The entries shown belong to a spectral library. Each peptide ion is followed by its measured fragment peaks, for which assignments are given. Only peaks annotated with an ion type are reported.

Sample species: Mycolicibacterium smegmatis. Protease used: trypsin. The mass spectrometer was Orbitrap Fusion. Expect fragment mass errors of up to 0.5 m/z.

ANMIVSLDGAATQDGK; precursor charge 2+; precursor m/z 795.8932
129.2 72 y1-H2O
147.3 21 y1
169.1 30 b2-NH3
186.1 100 b2
317.1 69 b3
430.3 36 b4
548.4 30 y5
619.3 21 y6
690.4 25 y7
703.4 30 y14²⁺
747.4 29 y8
787.1 47 parent-H2O²⁺
862.5 27 y9
1062.6 44 y11
1161.6 31 y12
Estimated confidence: confident

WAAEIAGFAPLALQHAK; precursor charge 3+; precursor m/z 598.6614
120.2 10 imm. F
147.1 7 y1
159.0 62 imm. W
230.2 30 a2
258.1 29 b2
329.1 12 b3
355.2 31 y3
356.2 8 y3+i
439.2 26 y8²⁺
450.4 11 b9-H2O²⁺
458.2 10 b4
465.3 9 y4-H2O
483.2 14 y4
596.3 17 y5
642.4 8 b6
667.5 60 y6
699.3 12 b7
780.5 20 y7
781.5 8 y7+i
877.6 100 y8
878.5 25 y8+i
948.6 19 y9
949.5 12 y9+i
1152.7 12 y11
1153.7 11 y11+i
1223.6 14 y12
1224.8 8 y12+i
Estimated confidence: confident

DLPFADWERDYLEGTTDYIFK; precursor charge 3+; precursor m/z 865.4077
129.1 31 y1-H2O
136.1 47 imm. Y
147.2 32 y1
159.1 21 imm. W
201.1 100 a2
229.2 26 b2
294.2 54 y2
326.2 12 b3
570.3 16 y4
786.4 11 y6
944.5 57 y8
945.6 15 y8+i
968.9 16 y15²⁺
1061.8 22 y17²⁺
1073.6 11 y9
1183.8 16 y19²⁺
Estimated confidence: confident

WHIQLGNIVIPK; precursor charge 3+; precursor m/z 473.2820
129.1 11 y1-H2O
147.0 14 y1
226.1 15 y2-H2O
244.2 100 y2
324.2 35 b2
339.3 9 y3-H2O
357.2 20 y3
437.2 23 b3
456.3 9 y4
457.3 4 y4+i
565.3 20 b4
566.2 5 b4+i
569.4 3 y5
678.4 5 b5
683.5 3 y6
735.5 5 b6
736.4 3 b6+i
740.6 3 y7
832.4 3 b7-NH3
849.3 9 b7
850.4 5 b7+i
Estimated confidence: confident